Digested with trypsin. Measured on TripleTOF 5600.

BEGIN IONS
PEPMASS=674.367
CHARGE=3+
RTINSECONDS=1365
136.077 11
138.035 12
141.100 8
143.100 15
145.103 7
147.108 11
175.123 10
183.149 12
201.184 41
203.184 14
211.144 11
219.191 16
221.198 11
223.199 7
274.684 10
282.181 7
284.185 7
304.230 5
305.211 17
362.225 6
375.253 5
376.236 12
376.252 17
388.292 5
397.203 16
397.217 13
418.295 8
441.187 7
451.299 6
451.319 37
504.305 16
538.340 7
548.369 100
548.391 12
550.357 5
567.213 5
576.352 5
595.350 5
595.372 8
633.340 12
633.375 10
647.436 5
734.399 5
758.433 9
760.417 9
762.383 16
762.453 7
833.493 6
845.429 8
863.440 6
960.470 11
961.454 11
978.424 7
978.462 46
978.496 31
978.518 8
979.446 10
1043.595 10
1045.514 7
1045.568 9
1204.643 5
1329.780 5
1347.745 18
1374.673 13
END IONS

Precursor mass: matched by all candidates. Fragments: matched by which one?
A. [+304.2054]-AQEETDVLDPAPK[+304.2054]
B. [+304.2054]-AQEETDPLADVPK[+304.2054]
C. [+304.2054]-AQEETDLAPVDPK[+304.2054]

B - [+304.2054]-AQEETDPLADVPK[+304.2054]. Count of matched b and y ions: 9 for A, 13 for B and 10 for C.

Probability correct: 99%
Fragment matches: 274.684 y2 2+, 282.181 internal-PLA, 305.211 whole tag, 376.252 b1, 397.203 internal-DPLA, 451.319 y1, 504.305 b2, 548.369 y2, 633.340 b3, 647.436 y3, 734.399 a4, 762.383 b4, 762.453 y4, 833.493 y5, 845.429 b5-H2O, 863.440 b5, 960.470 b6-H2O, 961.454 b6-NH3, 978.462 b6, 1374.673 b10